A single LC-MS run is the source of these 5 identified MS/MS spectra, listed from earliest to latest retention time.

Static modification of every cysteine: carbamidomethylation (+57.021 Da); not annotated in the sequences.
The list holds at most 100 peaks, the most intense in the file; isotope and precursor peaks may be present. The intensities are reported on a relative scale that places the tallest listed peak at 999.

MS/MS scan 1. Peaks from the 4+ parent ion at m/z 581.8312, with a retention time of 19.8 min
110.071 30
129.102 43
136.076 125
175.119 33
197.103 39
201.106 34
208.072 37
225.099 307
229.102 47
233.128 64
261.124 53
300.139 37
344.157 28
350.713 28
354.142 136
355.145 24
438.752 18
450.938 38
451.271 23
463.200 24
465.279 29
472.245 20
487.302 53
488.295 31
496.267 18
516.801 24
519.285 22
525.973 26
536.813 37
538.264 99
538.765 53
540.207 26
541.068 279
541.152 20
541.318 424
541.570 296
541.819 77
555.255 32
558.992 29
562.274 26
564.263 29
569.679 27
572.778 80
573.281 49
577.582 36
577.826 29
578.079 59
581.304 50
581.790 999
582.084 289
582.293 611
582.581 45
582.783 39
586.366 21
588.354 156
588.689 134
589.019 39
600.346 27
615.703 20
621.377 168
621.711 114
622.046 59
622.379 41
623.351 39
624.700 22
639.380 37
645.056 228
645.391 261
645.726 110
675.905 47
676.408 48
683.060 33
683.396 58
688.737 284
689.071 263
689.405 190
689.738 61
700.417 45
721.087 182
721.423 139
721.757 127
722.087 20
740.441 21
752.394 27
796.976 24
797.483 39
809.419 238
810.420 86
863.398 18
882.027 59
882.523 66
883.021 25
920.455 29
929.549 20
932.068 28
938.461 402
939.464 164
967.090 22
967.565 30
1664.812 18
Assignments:
541.318: y20⁴⁺ iso1
541.570: y20⁴⁺ iso2
688.737: y19³⁺
541.068: y20⁴⁺
689.071: y19³⁺ iso1
645.391: y18³⁺ iso1
645.056: y18³⁺
689.405: y19³⁺ iso2
721.087: y20³⁺
621.377: y17³⁺
588.354: y16³⁺
721.423: y20³⁺ iso1
588.689: y16³⁺ iso1
721.757: y20³⁺ iso2
136.076: immonium Y
621.711: y17³⁺ iso1
645.726: y18³⁺ iso2
541.819: y20⁴⁺ iso3
882.523: y16²⁺ iso1
233.128: a2
689.738: y19³⁺ iso3
882.027: y16²⁺
622.046: y17³⁺ iso2
683.396: y6-NH3
261.124: b2
487.302: y4
676.408: y12²⁺ iso1
675.905: y12²⁺
700.417: y6
622.379: y17³⁺ iso3
797.483: y14²⁺ iso1
589.019: y16³⁺ iso2
450.938: y12³⁺
300.139: int(PMA)
577.582: precursor-NH3⁴⁺
175.119: y1
110.071: immonium H
465.279: y8²⁺
350.713: y6²⁺
562.274: b5
883.021: y16²⁺ iso2
796.976: y14²⁺
516.801: y19⁴⁺
463.200: b4
967.090: y18²⁺
586.366: y5
722.087: y20³⁺ iso3
929.549: y8
Top candidate: YPMAVGLNKGHKVTKNVSKPR (near certain, 99%)
Species: Homo sapiens
Stretches of unproven order: G6-L7, N8-K9, G10-V13, T14-K15, S18-P20
Likely interfering peptide: SHEGETAYIR, 2+, precursor 581.78. Ions: b2 225.099, b3 354.142, y3 451.271, b5 540.207, y5 623.351, y6 752.394, y7 809.419, y8 938.461

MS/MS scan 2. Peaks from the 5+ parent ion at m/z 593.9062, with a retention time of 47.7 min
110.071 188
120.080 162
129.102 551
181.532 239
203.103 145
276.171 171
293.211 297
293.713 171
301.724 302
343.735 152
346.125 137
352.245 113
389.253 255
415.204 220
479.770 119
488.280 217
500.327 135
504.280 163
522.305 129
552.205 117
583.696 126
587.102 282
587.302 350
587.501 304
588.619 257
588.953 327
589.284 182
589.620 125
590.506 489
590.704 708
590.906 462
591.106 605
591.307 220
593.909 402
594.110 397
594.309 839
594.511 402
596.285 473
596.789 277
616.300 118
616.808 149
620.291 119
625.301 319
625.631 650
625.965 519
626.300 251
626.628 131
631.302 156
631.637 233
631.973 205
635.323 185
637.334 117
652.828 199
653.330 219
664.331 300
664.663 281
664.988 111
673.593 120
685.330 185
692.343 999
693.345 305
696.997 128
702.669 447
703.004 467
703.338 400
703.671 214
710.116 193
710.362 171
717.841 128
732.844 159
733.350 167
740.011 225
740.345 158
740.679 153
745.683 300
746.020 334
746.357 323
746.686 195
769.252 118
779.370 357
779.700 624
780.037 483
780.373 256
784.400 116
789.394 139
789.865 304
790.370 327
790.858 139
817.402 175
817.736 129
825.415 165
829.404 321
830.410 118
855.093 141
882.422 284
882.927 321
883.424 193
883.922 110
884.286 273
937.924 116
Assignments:
692.343: y6
594.309: precursor⁵⁺ iso2
590.704: precursor-NH3⁵⁺ iso1
779.700: y20³⁺ iso1
591.106: precursor-NH3⁵⁺ iso3
590.506: precursor-NH3⁵⁺
780.037: y20³⁺ iso2
596.285: y10²⁺
703.004: y18³⁺ iso1
590.906: precursor-NH3⁵⁺ iso2
702.669: y18³⁺
594.511: precursor⁵⁺ iso3
593.909: precursor⁵⁺
703.338: y18³⁺ iso2
594.110: precursor⁵⁺ iso1
779.370: y20³⁺
746.020: y19³⁺ iso1
790.370: y13²⁺ iso1
588.953: y15³⁺ iso1
746.357: y19³⁺ iso2
829.404: y7
882.927: y15²⁺ iso1
693.345: y6 iso1
789.865: y13²⁺
745.683: y19³⁺
664.331: y17³⁺
882.422: y15²⁺
664.663: y17³⁺ iso1
596.789: y10²⁺ iso1
588.619: y15³⁺
780.373: y20³⁺ iso3
389.253: y3
631.637: y16³⁺ iso1
415.204: y7²⁺
653.330: y11²⁺ iso1
488.280: b8²⁺
703.671: y18³⁺ iso3
631.973: y16³⁺ iso2
652.828: y11²⁺
746.686: y19³⁺ iso3
883.424: y15²⁺ iso2
110.071: immonium H
635.323: y5
589.284: y15³⁺ iso2
276.171: b2
733.350: y12²⁺ iso1
504.280: y4
120.080: immonium F
732.844: y12²⁺
631.302: y16³⁺
346.125: int(TED)
500.327: b4-NH3
589.620: y15³⁺ iso3
479.770: b8-NH3²⁺
830.410: y7 iso1
883.922: y15²⁺ iso3
Top candidate: KFKLITEDVQGKNCLTNFHGMDLTR (near certain, 99%)
Species: Homo sapiens
Stretches of unproven order: K1-F2, K3-I5, G11-K12, T16-F18, L23-R25

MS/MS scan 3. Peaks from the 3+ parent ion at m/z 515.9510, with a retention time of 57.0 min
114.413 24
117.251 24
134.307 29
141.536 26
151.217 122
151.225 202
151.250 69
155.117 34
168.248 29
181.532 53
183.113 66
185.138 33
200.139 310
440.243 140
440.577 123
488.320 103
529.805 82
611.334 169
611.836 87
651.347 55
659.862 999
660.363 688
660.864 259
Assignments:
659.862: y11²⁺
660.363: y11²⁺ iso1
200.139: a2
660.864: y11²⁺ iso2
611.334: y10²⁺
440.243: y11³⁺
440.577: y11³⁺ iso1
488.320: y4
611.836: y10²⁺ iso1
529.805: y9²⁺
651.347: y11-NH3²⁺
Top candidate: NLPYGRLEDILSR (very likely, 90%)
Species: Homo sapiens
Stretches of unproven order: N1-L2, G5-D9, I10-R13

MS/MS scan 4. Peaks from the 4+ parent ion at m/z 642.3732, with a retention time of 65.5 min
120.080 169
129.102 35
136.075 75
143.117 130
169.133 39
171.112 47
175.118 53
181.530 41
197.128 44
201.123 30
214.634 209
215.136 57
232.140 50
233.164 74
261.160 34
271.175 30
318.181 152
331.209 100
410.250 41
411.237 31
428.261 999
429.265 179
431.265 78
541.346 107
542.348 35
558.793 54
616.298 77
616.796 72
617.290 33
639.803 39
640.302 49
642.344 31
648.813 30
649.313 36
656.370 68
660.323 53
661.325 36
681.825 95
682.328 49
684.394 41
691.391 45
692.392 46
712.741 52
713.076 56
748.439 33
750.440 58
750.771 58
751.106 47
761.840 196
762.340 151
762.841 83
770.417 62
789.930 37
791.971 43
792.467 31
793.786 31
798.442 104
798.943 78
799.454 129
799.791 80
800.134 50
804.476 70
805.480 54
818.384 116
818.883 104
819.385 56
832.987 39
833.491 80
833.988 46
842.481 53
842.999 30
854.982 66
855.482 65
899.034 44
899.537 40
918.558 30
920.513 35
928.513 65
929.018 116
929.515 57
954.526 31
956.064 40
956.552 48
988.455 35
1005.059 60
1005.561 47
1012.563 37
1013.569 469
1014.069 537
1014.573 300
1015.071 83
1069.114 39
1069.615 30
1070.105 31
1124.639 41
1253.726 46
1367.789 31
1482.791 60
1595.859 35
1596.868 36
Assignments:
428.261: y4
1014.069: b18²⁺ iso1
1013.569: b18²⁺
1014.573: b18²⁺ iso2
214.634: y4²⁺
429.265: y4 iso1
120.080: immonium F
318.181: b3
143.117: a2
799.454: y21³⁺
541.346: y5
331.209: y3
1015.071: b18²⁺ iso3
799.791: y21³⁺ iso1
833.491: b15-H2O²⁺
431.265: b4
233.164: int(LF-CO)
804.476: y14²⁺
656.370: y6
770.417: y7
1005.059: b18-NH3²⁺
750.440: y20³⁺
750.771: y20³⁺ iso1
215.136: y4²⁺ iso1
713.076: y19³⁺ iso1
175.118: y1
842.481: b15²⁺
712.741: y19³⁺
232.140: y2
171.112: b2
1005.561: b18-NH3²⁺ iso1
751.106: y20³⁺ iso2
833.988: b15-H2O²⁺ iso1
691.391: y12²⁺
899.034: b16²⁺
197.128: int(PV)
791.971: b14²⁺
410.250: y4-H2O
956.064: b17²⁺
899.537: b16²⁺ iso1
832.987: y15²⁺
169.133: int(PV-CO)
542.348: y5 iso1
261.160: int(LF)
792.467: b14²⁺ iso1
411.237: y4-NH3
271.175: y5²⁺
Top candidate: GLFIIDDKGILRQITLNDLPVGR (near certain, 99%)
Species: Homo sapiens
Stretches of unproven order: G1-L2, I5-K8, R12-I14

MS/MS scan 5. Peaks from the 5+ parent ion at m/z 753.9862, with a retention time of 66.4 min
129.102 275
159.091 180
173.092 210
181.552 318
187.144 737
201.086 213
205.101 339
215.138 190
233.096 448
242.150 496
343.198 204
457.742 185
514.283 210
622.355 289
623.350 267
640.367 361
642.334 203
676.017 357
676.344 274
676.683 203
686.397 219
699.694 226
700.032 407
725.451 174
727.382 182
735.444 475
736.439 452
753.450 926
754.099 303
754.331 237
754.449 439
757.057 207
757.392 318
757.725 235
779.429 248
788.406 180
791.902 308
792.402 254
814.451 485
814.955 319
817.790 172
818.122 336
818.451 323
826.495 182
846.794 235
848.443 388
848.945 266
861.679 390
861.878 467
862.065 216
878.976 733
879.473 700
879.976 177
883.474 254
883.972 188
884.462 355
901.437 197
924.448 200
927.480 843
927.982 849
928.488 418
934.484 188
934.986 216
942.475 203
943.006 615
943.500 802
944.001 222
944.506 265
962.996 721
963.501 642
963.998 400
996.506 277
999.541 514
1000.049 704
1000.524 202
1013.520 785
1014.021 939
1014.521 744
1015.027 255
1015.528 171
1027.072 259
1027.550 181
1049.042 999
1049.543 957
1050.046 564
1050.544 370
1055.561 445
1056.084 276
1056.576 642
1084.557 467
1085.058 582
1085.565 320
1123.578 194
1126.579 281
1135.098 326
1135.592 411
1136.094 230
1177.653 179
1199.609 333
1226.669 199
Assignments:
1049.042: y19²⁺
1049.543: y19²⁺ iso1
1014.021: y18²⁺ iso1
927.982: y16²⁺ iso1
927.480: y16²⁺
1013.520: y18²⁺
1014.521: y18²⁺ iso2
962.996: y17²⁺
963.501: y17²⁺ iso1
1085.058: y20²⁺ iso1
1050.046: y19²⁺ iso2
242.150: b2
1084.557: y20²⁺
1055.561: b8
928.488: y16²⁺ iso2
1135.592: y21²⁺ iso1
700.032: y19³⁺ iso1
963.998: y17²⁺ iso2
848.443: y14²⁺
1050.544: y19²⁺ iso3
676.017: y18³⁺
1199.609: y22²⁺
1135.098: y21²⁺
1085.565: y20²⁺ iso2
757.392: y21³⁺ iso1
791.902: y13²⁺
1126.579: y21-NH3²⁺
848.945: y14²⁺ iso1
1015.027: y18²⁺ iso3
792.402: y13²⁺ iso1
757.725: y21³⁺ iso2
1136.094: y21²⁺ iso2
699.694: y19³⁺
757.057: y21³⁺
343.198: int(ASAI)
942.475: b7
642.334: y17³⁺
924.448: y7
1123.578: y9
727.382: y12²⁺
159.091: immonium W
Top candidate: LQQEKEWLLAEETAATASAIEAMKKAYQEELSR (near certain, 99%)
Species: Homo sapiens
Stretches of unproven order: L1-Q2, Q3-W7, L9-E11, S18-A19, A22-K24, K25-A26, Y27-R33

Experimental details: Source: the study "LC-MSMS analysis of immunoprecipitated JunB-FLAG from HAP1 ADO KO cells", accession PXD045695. Species: Homo sapiens. Sample conditions: strain: HAP1; material: cells; genotype: ADO knockout, transfected with JUNB-FLAG plasmid; health: chronic myelogenous leukemia derived cell line; treatment: non-targeting control siRNA; dose: 25 nM siRNA; medium: IMDM; extract: JUNB-FLAG immunoprecipitation (Flag-Trap), Arg-C digest. Instrument used: Orbitrap Eclipse. Fragmentation used: HCD.